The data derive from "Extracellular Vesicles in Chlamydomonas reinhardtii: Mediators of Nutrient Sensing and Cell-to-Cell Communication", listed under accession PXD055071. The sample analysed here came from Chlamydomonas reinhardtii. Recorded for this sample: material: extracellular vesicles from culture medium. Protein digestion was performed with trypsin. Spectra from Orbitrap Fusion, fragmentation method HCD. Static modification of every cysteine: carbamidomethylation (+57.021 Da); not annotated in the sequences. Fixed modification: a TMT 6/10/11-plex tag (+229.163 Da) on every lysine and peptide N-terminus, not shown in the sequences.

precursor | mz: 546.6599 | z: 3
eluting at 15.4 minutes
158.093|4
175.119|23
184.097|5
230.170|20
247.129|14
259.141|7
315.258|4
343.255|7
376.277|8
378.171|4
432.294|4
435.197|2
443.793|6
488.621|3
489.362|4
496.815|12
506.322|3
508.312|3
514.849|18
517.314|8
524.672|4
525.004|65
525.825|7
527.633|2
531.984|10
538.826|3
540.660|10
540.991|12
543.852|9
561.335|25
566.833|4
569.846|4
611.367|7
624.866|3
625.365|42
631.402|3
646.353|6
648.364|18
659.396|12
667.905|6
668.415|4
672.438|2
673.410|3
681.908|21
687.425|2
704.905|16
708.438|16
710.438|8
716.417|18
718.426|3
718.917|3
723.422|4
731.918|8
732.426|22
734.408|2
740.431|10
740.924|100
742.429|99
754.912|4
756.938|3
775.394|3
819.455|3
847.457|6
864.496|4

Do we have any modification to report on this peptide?
No reportable modification.

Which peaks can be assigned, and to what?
{"y1": 175.119, "y4": 517.314, "y5": 646.353, "y6": 775.394, "y7 2+": 566.833, "y8 2+": 648.364, "b1": 343.255, "b2": 506.322, "b3 2+": 432.294, "b4 2+": 496.815, "b5 2+": 561.335, "b6 2+": 625.365, "b7 2+": 681.908, "b8 2+": 732.426, "y1-NH3": 158.093, "y2-NH3": 259.141, "b8-H2O 2+": 723.422, "a1": 315.258, "parent-H2O 3+": 540.660, "parent-NH3 3+": 540.991, "tag ion": 230.170}

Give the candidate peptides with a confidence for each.
LYKEEQITR
Conf.: 0.99

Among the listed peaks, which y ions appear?
y1, y4, y5, y6, y7 and y8.

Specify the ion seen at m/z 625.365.
What appears at m/z 625.365 is b6 2+, namely the first 6 residues (LYKEEQ), charge 2+.